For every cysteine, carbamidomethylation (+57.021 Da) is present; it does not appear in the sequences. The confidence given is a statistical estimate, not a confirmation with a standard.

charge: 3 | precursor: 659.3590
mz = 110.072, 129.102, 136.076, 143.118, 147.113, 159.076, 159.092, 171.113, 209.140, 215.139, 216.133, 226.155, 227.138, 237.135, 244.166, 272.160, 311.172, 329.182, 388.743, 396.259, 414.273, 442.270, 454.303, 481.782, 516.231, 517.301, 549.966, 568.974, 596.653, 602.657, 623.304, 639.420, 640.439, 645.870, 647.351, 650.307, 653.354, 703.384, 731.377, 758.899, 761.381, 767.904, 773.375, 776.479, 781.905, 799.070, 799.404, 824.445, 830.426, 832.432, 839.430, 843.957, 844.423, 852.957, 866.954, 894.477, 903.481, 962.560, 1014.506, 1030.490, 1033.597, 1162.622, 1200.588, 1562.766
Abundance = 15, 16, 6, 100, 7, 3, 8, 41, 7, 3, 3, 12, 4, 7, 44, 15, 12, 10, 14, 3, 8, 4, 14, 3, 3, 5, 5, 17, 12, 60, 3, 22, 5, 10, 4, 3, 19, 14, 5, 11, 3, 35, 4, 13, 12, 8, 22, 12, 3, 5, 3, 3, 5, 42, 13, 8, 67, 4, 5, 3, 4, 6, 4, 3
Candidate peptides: {"GITGIEDKEAWHGKPLPK": "very high, 99%"}
Mods: none
Elemental formula: C90H142N24O26
Calculated mass: 1975.0527 Da
Intensity explained: 84%
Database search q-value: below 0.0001
Neutral mass: 1975.055 Da
Order taken from the database: G1-I2, K8-E9, G13-K14, P15-L16
Peak identities:
- 110.072: immonium H
- 129.102: y1-H2O
- 143.118: a2
- 147.113: y1
- 159.076: internal TG
- 159.092: immonium W
- 171.113: b2
- 215.139: internal IT
- 226.155: y2-H2O
- 227.138: y2-NH3
- 244.166: y2
- 272.160: b3
- 311.172: b4-H2O
- 329.182: b4
- 388.743: y7^2
- 396.259: internal GKPL
- 414.273: a5
- 442.270: b5
- 454.303: y4
- 481.782: y8^2
- 517.301: y9^2
- 568.974: y15^3
- 602.657: y16^3
- 639.420: y6
- 645.870: y11^2
- 653.354: prec-H2O^3
- 703.384: y12^2
- 758.899: y13-H2O^2
- 767.904: y13^2
- 776.479: y7
- 824.445: y14^2
- 843.957: y15-H2O^2
- 852.957: y15^2
- 866.954: b16^2
- 894.477: y16-H2O^2
- 903.481: y16^2
- 962.560: y8
- 1014.506: b10
- 1033.597: y9
- 1200.588: b11

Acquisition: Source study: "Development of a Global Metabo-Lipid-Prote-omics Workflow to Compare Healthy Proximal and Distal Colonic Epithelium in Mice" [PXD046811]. Sample species: Mus musculus. The proteins were cleaved with trypsin. Spectra from Q Exactive HF-X, fragmentation method HCD.